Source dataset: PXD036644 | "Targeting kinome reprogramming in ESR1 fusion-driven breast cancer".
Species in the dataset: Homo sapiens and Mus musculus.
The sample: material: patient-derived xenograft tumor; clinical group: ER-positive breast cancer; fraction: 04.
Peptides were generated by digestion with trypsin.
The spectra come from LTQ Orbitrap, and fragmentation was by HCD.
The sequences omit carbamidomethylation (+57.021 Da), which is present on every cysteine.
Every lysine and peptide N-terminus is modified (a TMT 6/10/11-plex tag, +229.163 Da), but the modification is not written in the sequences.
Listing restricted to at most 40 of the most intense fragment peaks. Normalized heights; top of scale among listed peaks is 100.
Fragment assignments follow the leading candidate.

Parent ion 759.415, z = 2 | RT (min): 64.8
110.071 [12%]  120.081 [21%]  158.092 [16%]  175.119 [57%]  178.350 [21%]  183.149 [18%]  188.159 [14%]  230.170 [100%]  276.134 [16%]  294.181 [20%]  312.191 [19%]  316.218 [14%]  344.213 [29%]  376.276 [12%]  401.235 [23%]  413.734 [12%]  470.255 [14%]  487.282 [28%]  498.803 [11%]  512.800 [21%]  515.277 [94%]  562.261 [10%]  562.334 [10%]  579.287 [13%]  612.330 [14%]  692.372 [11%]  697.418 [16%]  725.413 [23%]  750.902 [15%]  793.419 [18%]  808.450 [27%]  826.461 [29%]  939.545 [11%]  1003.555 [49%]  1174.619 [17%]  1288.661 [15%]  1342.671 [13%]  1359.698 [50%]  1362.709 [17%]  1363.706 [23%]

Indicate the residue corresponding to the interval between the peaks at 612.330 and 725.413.
The gap comes to 113.083. The residue that fits is leucine or isoleucine (L/I), residue mass 113.084.

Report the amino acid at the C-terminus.
Arginine, i.e. R.

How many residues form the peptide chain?
Length: 11 residues.

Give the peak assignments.
175.119 -> y1; 579.287 -> y4; 692.372 -> y5; 793.419 -> y6; 1003.555 -> y8; 1174.619 -> y10; 344.213 -> b1; 401.235 -> b2; 515.277 -> b3; 612.330 -> b4; 725.413 -> b5; 826.461 -> b6; 939.545 -> b7; 158.092 -> y1-NH3; 562.261 -> y4-NH3; 808.450 -> b6-H2O; 316.218 -> a1; 487.282 -> a3; 697.418 -> a5; 750.902 -> precursor-NH3^2+; 276.134 -> internal FQ; 294.181 -> internal PIT-H2O; 312.191 -> internal PIT; 120.081 -> imm(F); 230.170 -> tag ion

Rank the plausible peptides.
NGNPITIFQER
Confidence: very strong, 99%

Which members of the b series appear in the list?
b1, b2, b3, b4, b5, b6 and b7.